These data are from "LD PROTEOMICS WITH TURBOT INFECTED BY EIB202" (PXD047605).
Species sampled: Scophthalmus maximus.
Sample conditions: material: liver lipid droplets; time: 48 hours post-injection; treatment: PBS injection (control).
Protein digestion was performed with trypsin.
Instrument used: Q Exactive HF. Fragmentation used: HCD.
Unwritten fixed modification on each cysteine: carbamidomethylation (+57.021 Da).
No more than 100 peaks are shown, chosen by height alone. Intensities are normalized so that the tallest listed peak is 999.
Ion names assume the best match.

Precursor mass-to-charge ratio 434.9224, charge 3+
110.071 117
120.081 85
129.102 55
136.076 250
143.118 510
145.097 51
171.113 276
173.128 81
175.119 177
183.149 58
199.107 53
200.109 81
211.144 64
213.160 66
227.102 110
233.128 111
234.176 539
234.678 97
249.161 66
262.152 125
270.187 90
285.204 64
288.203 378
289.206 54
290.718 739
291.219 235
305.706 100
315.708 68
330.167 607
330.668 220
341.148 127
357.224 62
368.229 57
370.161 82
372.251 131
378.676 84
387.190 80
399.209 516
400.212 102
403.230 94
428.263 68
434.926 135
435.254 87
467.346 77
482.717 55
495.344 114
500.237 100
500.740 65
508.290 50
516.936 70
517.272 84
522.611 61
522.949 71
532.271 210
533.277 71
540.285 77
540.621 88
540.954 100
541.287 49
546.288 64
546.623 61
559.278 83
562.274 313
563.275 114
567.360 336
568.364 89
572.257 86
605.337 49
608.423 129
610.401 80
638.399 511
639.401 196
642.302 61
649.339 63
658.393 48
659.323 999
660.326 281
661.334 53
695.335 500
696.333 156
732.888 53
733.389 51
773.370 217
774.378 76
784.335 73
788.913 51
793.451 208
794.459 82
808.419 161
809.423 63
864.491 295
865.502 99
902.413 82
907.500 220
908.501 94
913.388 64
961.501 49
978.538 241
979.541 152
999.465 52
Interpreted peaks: 136.076 [imm. Y] | 175.119 [y1] | 285.204 [b2] | 288.203 [y2] | 289.206 [y2+i] | 403.230 [y3] | 434.926 [parent(3+)] | 467.346 [a4] | 495.344 [b4] | 508.290 [b8(2+)] | 532.271 [y4] | 533.277 [y4+i] | 608.423 [b5] | 695.335 [y5] | 696.333 [y5+i] | 808.419 [y6] | 809.423 [y6+i]
Putative peptide: RKPILYEDLR
Certainty: 99%
Not ruled out: -
Mass error: -0.2 ppm
Explained intensity: 18%
Bond coverage: 7 of 9
Residues the ladder does not order: R1-K2, P3-I4